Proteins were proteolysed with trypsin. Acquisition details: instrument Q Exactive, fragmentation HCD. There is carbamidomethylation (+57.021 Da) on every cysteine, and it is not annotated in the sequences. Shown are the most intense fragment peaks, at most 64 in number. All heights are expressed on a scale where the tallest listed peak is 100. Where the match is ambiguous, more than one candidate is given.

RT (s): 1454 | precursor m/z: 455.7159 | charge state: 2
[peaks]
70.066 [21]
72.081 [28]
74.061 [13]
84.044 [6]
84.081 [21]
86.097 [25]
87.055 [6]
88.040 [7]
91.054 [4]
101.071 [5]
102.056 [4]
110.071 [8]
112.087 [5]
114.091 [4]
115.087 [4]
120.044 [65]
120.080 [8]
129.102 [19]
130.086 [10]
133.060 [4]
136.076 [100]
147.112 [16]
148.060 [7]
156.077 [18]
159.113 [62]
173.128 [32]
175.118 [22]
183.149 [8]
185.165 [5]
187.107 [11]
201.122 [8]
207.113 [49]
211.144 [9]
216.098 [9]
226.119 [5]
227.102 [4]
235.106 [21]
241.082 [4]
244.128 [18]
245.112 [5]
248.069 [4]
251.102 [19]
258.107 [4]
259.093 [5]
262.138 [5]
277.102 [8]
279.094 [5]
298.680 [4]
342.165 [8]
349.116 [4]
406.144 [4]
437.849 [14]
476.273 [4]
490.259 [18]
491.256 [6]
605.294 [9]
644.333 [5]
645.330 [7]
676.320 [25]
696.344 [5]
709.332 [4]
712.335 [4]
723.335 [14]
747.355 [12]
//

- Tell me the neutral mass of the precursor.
  909.417 Da, found by subtracting 1.00728 from the m/z and multiplying the difference by 2.

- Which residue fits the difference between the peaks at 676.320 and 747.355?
  Measured gap 71.035 versus residue mass 71.037: a match to alanine (A).

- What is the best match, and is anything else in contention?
  1. YAADSVER | 98%

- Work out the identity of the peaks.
  y1 at 175.118, y4 at 490.259, y6 at 676.320, y7 at 747.355, b2 at 235.106, a2 at 207.113, int(AAD) at 258.107, imm. V at 72.081, imm. E-18 at 84.044, imm. D at 88.040, imm. E at 102.056, imm. R-17 at 112.087, imm. Y at 136.076

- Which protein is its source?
  NADPH-dependent methylglyoxal reductase GRE2 (GRE2, Q12068), residues 114 to 121.